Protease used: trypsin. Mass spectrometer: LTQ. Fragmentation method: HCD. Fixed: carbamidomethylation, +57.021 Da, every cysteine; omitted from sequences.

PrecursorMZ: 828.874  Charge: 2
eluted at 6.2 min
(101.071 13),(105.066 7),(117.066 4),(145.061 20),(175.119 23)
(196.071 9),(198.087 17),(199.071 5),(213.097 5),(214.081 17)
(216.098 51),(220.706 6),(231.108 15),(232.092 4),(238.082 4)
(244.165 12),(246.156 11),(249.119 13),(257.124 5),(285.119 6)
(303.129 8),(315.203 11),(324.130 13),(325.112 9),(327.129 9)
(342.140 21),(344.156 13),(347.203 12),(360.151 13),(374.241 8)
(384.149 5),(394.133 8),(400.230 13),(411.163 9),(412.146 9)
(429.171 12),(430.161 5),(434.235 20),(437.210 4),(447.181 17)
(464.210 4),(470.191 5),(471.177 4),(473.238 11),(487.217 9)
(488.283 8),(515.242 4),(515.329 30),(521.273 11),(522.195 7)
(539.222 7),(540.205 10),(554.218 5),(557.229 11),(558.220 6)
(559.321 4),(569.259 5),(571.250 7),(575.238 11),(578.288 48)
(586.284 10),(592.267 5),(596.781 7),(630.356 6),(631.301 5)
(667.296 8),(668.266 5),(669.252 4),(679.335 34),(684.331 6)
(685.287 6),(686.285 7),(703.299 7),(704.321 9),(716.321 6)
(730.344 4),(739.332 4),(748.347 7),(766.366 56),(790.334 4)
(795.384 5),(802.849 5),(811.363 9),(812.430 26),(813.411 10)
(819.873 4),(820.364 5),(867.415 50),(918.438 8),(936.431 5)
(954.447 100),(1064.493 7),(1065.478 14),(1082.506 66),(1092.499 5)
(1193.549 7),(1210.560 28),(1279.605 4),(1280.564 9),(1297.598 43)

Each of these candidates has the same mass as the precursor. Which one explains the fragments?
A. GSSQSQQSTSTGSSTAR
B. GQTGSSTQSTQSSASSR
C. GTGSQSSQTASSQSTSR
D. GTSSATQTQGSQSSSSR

Answer: A (GSSQSQQSTSTGSSTAR). For the b and y ions, the match counts are 19 for A, 2 for B, 4 for C and 1 for D.

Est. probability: 99%
Marked peaks: 101.071 [immonium Q], 117.066 [a2], 145.061 [b2], 175.119 [y1], 198.087 [int(SQ-H2O)], 214.081 [b3-H2O], 216.098 [int(SQ)], 232.092 [b3], 246.156 [y2], 257.124 [int(QQ)], 285.119 [int(SSQ-H2O)], 303.129 [int(SSQ)], 342.140 [b4-H2O], 344.156 [int(QSQ)], 347.203 [y3], 360.151 [b4], 429.171 [b5-H2O], 434.235 [y4], 447.181 [b5], 557.229 [b6-H2O], 558.220 [b6-NH3], 575.238 [b6], 578.288 [y6], 596.781 [y12-H2O^2], 679.335 [y7], 685.287 [b7-H2O], 703.299 [b7], 704.321 [y14-H2O^2], 766.366 [y8], 790.334 [b8], 819.873 [p-H2O^2], 820.364 [p-NH3^2], 867.415 [y9], 936.431 [y10-H2O], 954.447 [y10], 1064.493 [y11-H2O], 1065.478 [y11-NH3], 1082.506 [y11], 1193.549 [y12-NH3], 1210.560 [y12], 1280.564 [y13-NH3], 1297.598 [y13]